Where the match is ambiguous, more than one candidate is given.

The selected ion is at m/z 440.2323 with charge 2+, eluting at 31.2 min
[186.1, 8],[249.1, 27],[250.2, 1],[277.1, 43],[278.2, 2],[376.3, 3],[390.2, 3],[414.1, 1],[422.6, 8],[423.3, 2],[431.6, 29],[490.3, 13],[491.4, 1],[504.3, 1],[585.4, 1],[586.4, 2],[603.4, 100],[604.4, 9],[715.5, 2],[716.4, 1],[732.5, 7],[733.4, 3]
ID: FELNTQK
Confidence: high
Mass error: +0.3 ppm; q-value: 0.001; Precursor neutral mass: 878.450 Da; Stretches of unproven order: T5-Q6
Labelled peaks:
- a2, 249.1
- b2, 277.1
- y3, 376.3
- b3, 390.2
- p-H2O^2, 431.6
- y4, 490.3
- y4+i, 491.4
- b4, 504.3
- y5-H2O, 585.4
- y5-NH3, 586.4
- y5, 603.4
- y5+i, 604.4
- y6, 732.5
- b6, 733.4

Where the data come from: Recorded for this sample: organism: Lentimonas sp; material: cells; extract: soluble proteins, in-gel tryptic digest. Peptides were produced with trypsin as the protease. Fragment spectra were generated by CID and measured on LTQ Orbitrap. The fragment scans are low resolution (about ±0.5 m/z).